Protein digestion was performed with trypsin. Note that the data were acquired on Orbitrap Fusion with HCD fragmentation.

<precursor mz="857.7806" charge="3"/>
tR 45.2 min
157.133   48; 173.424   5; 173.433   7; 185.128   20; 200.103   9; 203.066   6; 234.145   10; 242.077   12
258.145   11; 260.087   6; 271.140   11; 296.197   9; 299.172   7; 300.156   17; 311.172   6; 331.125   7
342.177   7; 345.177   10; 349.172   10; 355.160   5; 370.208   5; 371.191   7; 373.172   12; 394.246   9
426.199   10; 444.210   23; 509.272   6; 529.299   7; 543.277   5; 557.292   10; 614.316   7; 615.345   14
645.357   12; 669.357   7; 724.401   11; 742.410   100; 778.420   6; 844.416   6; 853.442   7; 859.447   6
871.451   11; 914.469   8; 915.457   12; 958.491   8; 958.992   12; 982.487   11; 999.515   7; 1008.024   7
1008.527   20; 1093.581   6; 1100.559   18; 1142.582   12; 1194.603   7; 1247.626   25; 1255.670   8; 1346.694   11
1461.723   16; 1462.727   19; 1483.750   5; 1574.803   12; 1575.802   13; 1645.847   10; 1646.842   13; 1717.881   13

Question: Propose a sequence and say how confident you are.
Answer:
#1 ALDSGIVAQAALDVFTQEPPAKDSK: 0.99

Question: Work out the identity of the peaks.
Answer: a2 at 157.13; b2 at 185.13; int(AQ) at 200.10; int(DS) at 203.07; y2 at 234.15; int(DSG-H2O) at 242.08; int(SGI) at 258.15; int(DSG) at 260.09; int(AQA) at 271.14; int(VAQ) at 299.17; b3 at 300.16; int(AQAA) at 342.18; y3 at 349.17; int(QEP) at 355.16; int(VAQA) at 370.21; int(AALD) at 371.19; int(LDSG) at 373.17; int(PPAK) at 394.25; b5-H2O at 426.20; b5 at 444.21; int(PPAKD) at 509.27; a6 at 529.30; b6 at 557.29; y6 at 645.36; y7-H2O at 724.40; y7 at 742.41; y8-H2O at 853.44; y8 at 871.45; y17-NH3(2+) at 914.47; y18(2+) at 958.49; y18(2+) 13C at 958.99; y9-NH3 at 982.49; y9 at 999.52; y19(2+) at 1008.02; b12-NH3 at 1093.58; y10 at 1100.56; y11 at 1247.63; y12 at 1346.69; y13 at 1461.72; y13 13C at 1462.73; y14 at 1574.80; y14 13C at 1575.80; y15 at 1645.85; y15 13C at 1646.84
Another precursor seems to contribute: VTLFLNLANDPTIER, 2+, precursor 858.47. Ions: y5 at 615.35; y7 at 844.42; y8 at 915.46; y10 at 1142.58; y11 at 1255.67